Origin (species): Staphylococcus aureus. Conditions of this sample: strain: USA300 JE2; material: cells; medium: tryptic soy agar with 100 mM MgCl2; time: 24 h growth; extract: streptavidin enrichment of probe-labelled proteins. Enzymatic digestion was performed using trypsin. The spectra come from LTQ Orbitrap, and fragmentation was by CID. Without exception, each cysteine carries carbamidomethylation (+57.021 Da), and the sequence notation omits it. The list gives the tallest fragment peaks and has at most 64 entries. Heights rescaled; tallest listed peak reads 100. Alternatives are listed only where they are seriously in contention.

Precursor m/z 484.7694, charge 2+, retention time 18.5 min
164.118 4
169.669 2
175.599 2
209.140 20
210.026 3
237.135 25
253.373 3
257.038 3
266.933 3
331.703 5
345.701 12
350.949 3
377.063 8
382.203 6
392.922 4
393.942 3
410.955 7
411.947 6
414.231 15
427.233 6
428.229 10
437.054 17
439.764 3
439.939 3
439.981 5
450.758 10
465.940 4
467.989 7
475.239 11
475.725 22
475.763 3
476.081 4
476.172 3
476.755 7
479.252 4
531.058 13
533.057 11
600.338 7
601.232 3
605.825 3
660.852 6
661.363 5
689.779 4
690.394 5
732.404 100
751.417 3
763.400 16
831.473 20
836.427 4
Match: HVAERPFL - tentative, 50%; or something unlisted - tentative, 50%
Assigned peaks:
mz,ion
209.14,a2+
237.14,b2+
475.76,precursor-H2O++
661.36,y5+
732.40,y6+
831.47,y7+